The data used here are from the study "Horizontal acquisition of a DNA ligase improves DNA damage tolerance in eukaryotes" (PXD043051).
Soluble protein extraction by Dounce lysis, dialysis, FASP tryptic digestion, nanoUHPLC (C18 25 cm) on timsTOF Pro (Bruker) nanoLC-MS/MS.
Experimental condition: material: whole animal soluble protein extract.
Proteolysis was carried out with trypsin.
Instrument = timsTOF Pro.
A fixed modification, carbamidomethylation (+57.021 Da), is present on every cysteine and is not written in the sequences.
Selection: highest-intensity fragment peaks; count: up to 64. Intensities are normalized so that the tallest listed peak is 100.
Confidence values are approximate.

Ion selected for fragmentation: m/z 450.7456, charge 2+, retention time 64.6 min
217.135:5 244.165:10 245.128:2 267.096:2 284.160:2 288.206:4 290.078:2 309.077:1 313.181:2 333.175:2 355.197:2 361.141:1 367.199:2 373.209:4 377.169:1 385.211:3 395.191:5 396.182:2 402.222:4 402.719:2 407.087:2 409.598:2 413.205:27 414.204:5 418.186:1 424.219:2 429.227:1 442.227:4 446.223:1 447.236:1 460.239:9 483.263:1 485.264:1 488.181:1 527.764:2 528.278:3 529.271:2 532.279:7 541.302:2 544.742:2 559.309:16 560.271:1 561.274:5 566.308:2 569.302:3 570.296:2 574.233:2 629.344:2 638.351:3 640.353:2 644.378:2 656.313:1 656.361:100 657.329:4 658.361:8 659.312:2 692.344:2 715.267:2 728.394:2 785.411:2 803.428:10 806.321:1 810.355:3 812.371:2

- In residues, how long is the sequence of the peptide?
  A total of 8 residues.

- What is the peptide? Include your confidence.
  - PFPVSEPK (99%)

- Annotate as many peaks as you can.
  244.17 y2
373.21 y3
460.24 y4
559.31 y5
656.36 y6
803.43 y7
402.22 y7 2+
245.13 b2
528.28 b5
657.33 b6
355.20 y3-H2O
541.30 y5-H2O
638.35 y6-H2O
785.41 y7-H2O
217.14 a2
442.23 precursor-NH3 2+
284.16 int(PVS)
413.21 int(PVSE)

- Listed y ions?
  y2, y3, y4, y5, y6 and y7.

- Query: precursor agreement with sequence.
  With a calculated m/z of 450.7449, the error comes to +1.5 ppm.

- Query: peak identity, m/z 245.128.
  The annotation at m/z 245.128 is b2, which stands for the first 2 residues (PF), charge 1+.